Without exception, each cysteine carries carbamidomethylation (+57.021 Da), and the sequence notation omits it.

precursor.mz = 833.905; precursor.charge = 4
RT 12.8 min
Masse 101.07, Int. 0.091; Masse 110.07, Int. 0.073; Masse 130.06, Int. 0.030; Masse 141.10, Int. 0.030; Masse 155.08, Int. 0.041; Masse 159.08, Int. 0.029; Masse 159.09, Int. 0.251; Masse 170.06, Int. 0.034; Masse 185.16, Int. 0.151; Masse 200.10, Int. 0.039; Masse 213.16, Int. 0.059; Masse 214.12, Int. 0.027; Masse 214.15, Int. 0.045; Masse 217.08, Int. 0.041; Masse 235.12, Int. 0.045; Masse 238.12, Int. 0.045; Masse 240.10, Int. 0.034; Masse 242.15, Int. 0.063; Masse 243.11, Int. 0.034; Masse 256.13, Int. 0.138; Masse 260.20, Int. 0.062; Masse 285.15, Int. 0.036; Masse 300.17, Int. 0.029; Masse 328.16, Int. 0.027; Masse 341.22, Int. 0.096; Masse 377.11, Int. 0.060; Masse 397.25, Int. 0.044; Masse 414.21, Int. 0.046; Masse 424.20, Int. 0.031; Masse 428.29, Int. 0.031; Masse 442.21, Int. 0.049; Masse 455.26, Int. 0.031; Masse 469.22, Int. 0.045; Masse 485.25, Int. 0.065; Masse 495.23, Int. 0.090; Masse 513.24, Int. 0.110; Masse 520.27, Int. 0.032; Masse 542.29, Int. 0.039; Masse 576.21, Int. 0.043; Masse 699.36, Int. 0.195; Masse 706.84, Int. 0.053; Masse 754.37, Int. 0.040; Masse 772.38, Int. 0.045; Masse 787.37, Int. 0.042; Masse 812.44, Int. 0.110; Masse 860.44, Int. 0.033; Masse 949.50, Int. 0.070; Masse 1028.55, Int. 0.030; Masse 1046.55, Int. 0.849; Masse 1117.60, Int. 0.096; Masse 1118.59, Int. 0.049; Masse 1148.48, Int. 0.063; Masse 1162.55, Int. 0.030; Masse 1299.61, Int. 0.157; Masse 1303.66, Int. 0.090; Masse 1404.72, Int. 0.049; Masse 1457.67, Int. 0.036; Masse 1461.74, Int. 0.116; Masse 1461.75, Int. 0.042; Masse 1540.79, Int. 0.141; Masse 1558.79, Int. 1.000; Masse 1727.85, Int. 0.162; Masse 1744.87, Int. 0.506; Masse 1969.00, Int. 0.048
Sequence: VIQNSTECTDAQQIWPGTWAPHIGNMHLK (99%)
Calculated monoisotopic mass: 3331.5867 Da
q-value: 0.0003
Residues whose order the peaks leave open: V1-I2, T6-E7, C8-D10, A11-I14, W19-A20, G24-M26, L28-K29
Fragment assignments:
101.07 imm Q
110.07 imm H
155.08 PG internal
159.08 GT internal
159.09 imm W
185.16 a_2
200.10 AQ internal
213.16 b_2
214.15 IQ-28 internal
217.08 TD internal
235.12 PH internal
242.15 IQ internal
243.11 QN internal
260.20 y_2
285.15 IGN internal
300.17 IW internal
328.16 AQQ internal
341.22 b_3
377.11 CTD internal
397.25 y_3
442.21 WPGT internal
455.26 b_4
513.24 PGTWA internal
520.27 y_14^3
542.29 b_5
699.36 y_6
754.37 b_7-18
772.38 b_7
812.44 y_7
949.50 y_8
1046.55 y_9
1148.48 b_10
1303.66 y_11
1404.72 y_12
1461.74 y_13
1540.79 y_14-18
1558.79 y_14
1727.85 y_15-17
1744.87 y_15
1969.00 y_17-17

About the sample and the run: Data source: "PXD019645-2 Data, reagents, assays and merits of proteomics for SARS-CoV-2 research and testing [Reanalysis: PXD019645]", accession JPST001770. Peptides were generated by digestion with trypsin. The experiment used Orbitrap Fusion Lumos as its mass spectrometer.